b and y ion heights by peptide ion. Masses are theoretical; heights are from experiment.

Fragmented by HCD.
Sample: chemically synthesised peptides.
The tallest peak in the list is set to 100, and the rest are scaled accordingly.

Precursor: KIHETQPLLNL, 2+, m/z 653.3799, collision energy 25
132.102 <4> [y1] | 242.186 <5> [b2] | 246.145 <75> [y2]
359.229 <24> [y3] | 369.201 <4> [b6++] | 379.245 <13> [b3]
417.727 <19> [b7++] | 472.313 <1> [y4] | 474.269 <82> [b8++]
508.288 <12> [b4] | 530.811 <100> [b9++] | 569.366 <51> [y5]
587.833 <99> [b10++] | 609.336 <8> [b5] | 697.424 <4> [y6]
737.394 <58> [b6] | 798.472 <2> [y7] | 834.447 <3> [b7]
927.515 <2> [y8] | 947.531 <46> [b8] | 1060.615 <76> [b9]
1064.573 <6> [y9] | 1174.658 <4> [b10]

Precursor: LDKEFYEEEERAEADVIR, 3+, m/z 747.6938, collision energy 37
175.119 <48> [y1] | 229.118 <7> [b2] | 288.203 <5> [y2]
357.213 <5> [b3] | 387.211 <2> [y7++] | 387.271 <69> [y3]
465.262 <16> [y8++] | 486.256 <21> [b4] | 502.298 <8> [y4]
529.783 <26> [y9++] | 573.336 <17> [y5] | 594.304 <13> [y10++]
633.324 <3> [b5] | 658.826 <23> [y11++] | 702.378 <7> [y6]
723.347 <23> [y12++] | 773.415 <14> [y7] | 804.879 <56> [y13++]
870.392 <4> [b14++] | 878.413 <100> [y14++] | 929.516 <1> [y8]
942.934 <67> [y15++] | 1006.982 <14> [y16++] | 1064.495 <8> [y17++]
1312.558 <1> [b10] | 1468.659 <3> [b11]

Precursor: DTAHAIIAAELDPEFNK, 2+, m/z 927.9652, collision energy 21
147.113 <2> [y1] | 261.156 <11> [y2] | 408.224 <9> [y3]
425.178 <23> [b4] | 496.215 <48> [b5] | 609.299 <60> [b6]
634.320 <100> [y5] | 722.383 <49> [b7] | 749.346 <20> [y6]
784.409 <16> [y14++] | 793.420 <33> [b8] | 819.928 <12> [y15++]
862.430 <12> [y7] | 864.457 <19> [b9] | 870.452 <12> [y16++]
991.473 <21> [y8] | 993.500 <12> [b10] | 1062.510 <26> [y9]
1106.584 <16> [b11] | 1133.547 <51> [y10] | 1221.611 <73> [b12]
1246.631 <45> [y11] | 1359.715 <29> [y12] | 1430.753 <19> [y13]
1447.706 <4> [b14]

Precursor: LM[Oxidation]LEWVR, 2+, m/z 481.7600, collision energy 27
175.119 <7> [y1] | 261.127 <35> [b2] | 274.187 <4> [y2]
351.700 <1> [y5++] | 374.211 <4> [b3] | 425.218 <11> [y6++]
460.267 <15> [y3] | 503.253 <2> [b4] | 589.309 <25> [y4]
689.333 <1> [b5] | 702.393 <100> [y5] | 788.401 <1> [b6]
849.429 <17> [y6]

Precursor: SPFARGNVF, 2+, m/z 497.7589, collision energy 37
166.086 <51> [y1] | 185.092 <24> [b2] | 265.155 <4> [y2]
332.160 <5> [b3] | 365.685 <5> [b7++] | 403.198 <2> [b4]
415.219 <1> [b8++] | 454.243 <7> [y8++] | 559.299 <4> [b5]
592.320 <8> [y5] | 616.320 <3> [b6] | 663.357 <52> [y6]
730.363 <59> [b7] | 810.426 <100> [y7] | 829.432 <8> [b8]
907.478 <9> [y8]

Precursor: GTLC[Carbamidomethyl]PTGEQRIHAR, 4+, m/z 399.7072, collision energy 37
159.076 <32> [b2] | 175.119 <96> [y1] | 192.111 <4> [y3++]
246.156 <27> [y2] | 326.704 <3> [y5++] | 383.215 <44> [y3]
388.879 <4> [y10+++] | 390.733 <68> [y6++] | 455.254 <10> [y7++]
483.765 <93> [y8++] | 496.299 <31> [y4] | 534.289 <100> [y9++]
582.815 <87> [y10++] | 662.831 <5> [y11++]

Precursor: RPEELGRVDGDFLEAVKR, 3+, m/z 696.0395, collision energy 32
175.119 <89> [y1] | 254.161 <7> [b2] | 383.204 <10> [b3]
419.730 <15> [b7++] | 473.319 <19> [y4] | 512.246 <11> [b4]
526.778 <100> [b9++] | 555.289 <6> [b10++] | 602.362 <11> [y5]
612.802 <94> [b11++] | 625.330 <7> [b5] | 682.352 <13> [b6]
715.446 <9> [y6] | 731.394 <5> [y13++] | 742.878 <7> [b13++]
787.936 <14> [y14++] | 807.400 <32> [b14++] | 842.918 <17> [b15++]
852.457 <19> [y15++] | 862.515 <45> [y7] | 892.452 <13> [b16++]
916.979 <15> [y16++] | 956.500 <74> [b17++] | 965.505 <44> [y17++]
977.541 <6> [y8] | 1034.563 <45> [y9] | 1149.590 <4> [y10]
1248.658 <6> [y11]